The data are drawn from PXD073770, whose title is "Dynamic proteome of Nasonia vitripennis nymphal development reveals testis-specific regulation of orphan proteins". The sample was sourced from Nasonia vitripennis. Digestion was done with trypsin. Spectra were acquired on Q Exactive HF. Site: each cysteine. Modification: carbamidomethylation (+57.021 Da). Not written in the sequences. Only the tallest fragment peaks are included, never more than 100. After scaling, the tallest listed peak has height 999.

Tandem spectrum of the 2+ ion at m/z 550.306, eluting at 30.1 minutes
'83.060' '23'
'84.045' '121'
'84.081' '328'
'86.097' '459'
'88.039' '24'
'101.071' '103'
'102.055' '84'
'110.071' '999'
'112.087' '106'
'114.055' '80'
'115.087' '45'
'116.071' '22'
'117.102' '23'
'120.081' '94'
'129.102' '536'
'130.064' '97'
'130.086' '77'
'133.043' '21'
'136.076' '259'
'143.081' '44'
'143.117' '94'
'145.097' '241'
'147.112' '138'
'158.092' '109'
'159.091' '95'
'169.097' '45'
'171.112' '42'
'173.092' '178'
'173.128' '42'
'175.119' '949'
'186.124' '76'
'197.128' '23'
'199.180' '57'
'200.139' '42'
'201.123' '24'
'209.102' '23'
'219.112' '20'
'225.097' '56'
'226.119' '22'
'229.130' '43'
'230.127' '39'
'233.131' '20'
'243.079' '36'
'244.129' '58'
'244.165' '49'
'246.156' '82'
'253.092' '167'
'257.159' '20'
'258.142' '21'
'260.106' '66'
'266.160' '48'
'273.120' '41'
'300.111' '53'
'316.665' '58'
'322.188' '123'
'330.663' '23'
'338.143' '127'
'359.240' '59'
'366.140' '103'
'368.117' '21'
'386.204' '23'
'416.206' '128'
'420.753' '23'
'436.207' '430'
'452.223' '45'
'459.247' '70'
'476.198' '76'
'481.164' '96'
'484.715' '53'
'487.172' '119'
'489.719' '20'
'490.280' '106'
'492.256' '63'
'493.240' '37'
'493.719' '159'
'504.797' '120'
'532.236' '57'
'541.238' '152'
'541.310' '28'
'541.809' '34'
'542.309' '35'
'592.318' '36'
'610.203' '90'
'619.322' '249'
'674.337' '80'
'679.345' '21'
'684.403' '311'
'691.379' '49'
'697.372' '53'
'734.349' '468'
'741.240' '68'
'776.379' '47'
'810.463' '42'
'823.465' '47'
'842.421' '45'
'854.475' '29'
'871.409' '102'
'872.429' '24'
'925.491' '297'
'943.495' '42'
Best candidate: VCRPAILDR
Match confidence: 95%
Next best: none found
Formula: C46H82N16O13S
Bonds covered: 5 of 8
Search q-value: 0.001
Taxon: Nasonia vitripennis
Precursor neutral mass: 1098.597 Da
Residues whose order the peaks leave open: V1-C2, P4-I6
Ions assigned:
| m/z | ion |
|---|---|
| 175.119 | y(1)+ |
| 684.403 | y(6)+ |
| 420.753 | y(7)++ |
| 260.106 | b(2)+ |
| 416.206 | b(3)+ |
| 697.372 | b(6)+ |
| 810.463 | b(7)+ |
| 925.491 | b(8)+ |
| 158.092 | y(1)-NH3+ |
| 273.120 | y(2)-NH3+ |
| 386.204 | y(3)-NH3+ |
| 492.256 | y(8)-NH3++ |
| 86.097 | L/I immonium |
| 88.039 | D immonium |
| 112.087 | R-NH3 immonium |
| 133.043 | C(cam) immonium |